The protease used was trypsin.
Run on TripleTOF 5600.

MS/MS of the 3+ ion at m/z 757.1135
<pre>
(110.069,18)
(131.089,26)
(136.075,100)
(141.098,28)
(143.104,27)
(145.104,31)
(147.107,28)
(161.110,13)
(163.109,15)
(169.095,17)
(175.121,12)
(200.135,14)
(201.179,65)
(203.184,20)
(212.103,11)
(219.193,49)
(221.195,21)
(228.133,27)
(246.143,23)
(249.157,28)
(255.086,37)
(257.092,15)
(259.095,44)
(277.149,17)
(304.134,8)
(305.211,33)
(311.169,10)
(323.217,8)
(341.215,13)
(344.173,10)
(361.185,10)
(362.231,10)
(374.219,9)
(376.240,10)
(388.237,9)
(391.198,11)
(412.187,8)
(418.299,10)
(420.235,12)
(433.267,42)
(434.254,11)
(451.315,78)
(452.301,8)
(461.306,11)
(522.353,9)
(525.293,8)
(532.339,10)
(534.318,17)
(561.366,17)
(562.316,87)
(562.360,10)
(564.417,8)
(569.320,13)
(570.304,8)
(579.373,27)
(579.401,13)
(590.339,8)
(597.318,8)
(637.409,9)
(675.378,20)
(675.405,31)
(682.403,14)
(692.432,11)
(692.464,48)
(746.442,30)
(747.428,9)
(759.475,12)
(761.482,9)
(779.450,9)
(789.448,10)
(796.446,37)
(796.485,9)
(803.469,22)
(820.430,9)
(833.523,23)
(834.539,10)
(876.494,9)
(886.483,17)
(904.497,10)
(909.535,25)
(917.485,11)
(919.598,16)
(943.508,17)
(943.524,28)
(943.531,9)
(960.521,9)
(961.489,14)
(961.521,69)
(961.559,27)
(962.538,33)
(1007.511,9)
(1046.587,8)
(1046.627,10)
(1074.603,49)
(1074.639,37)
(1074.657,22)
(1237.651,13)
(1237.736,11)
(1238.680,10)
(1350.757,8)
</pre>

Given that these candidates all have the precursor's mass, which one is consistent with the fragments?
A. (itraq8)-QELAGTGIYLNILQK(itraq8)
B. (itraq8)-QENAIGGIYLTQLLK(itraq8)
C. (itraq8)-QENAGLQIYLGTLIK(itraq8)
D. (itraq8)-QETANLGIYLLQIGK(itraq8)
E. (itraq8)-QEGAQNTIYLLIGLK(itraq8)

Candidate A: (itraq8)-QELAGTGIYLNILQK(itraq8).

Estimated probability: 99%
Annotation: y1 = 451.315 | y2 = 579.373 | y3 = 692.464 | y5 = 919.598 | b1 = 433.267 | b2 = 562.316 | b3 = 675.405 | b4 = 746.442 | b5 = 803.469 | b6 = 904.497 | b7 = 961.521 | b8 = 1074.603 | b9 = 1237.651 | b10 = 1350.757 | y2-H2O = 561.366 | y2-NH3 = 562.360 | b6-H2O = 886.483 | b7-H2O = 943.508 | a2 = 534.318 | int. LNI = 341.215 | int. YLN = 391.198 | Imm-Y = 136.075 | intact tag = 305.211